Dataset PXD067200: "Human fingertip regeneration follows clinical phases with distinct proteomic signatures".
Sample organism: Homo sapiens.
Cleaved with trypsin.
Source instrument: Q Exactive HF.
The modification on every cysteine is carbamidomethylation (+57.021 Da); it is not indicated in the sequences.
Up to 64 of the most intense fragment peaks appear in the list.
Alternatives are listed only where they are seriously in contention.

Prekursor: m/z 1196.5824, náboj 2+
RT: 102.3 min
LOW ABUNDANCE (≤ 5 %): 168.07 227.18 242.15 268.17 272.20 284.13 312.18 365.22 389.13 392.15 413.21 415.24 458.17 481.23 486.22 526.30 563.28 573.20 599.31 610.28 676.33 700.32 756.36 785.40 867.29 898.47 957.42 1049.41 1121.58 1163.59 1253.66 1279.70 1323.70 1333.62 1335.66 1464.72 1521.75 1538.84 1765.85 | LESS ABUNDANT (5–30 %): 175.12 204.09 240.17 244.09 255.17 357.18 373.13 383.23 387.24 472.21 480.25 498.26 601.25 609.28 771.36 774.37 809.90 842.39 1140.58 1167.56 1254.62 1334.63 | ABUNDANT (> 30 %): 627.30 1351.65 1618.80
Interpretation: (fo)-LLQDEFPGIPSPLDAAVECHR (prob. 0.85)
Modified residues: formylation on the N-terminus; Elemental formula: C105H162N28O34S; Error: -1.1 ppm; Matched intensity: 80%; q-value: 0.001; Residues whose order the peaks leave open: L1-L2, P10-S11, P12-L13
Annotation:
175.12	y1 +R
312.18	y2 +H
472.21	y3 +C
601.25	y4 +E
700.32	y5 +V
771.36	y6 +A
842.39	y7 +A
957.42	y8 +D
1167.56	y10 +PL
1351.65	y12 +PS
676.33	y12^2
1464.72	y13 +I
1521.75	y14 +G
1618.80	y15 +P
809.90	y15^2
255.17	b2 +(fo)-LL
383.23	b3 +Q
498.26	b4 +D
627.30	b5 +E
774.37	b6 +F
1333.62	y12-H2O
365.22	b3-H2O
480.25	b4-H2O
481.23	b4-NH3
609.28	b5-H2O
756.36	b6-H2O
227.18	a2
599.31	a5
242.15	int(LQ)
244.09	int(QD)
268.17	int(PGI)
357.18	int(LQD)
373.13	int(QDE)
392.15	int(DEF)
415.24	int(FPGI)
486.22	int(LQDE)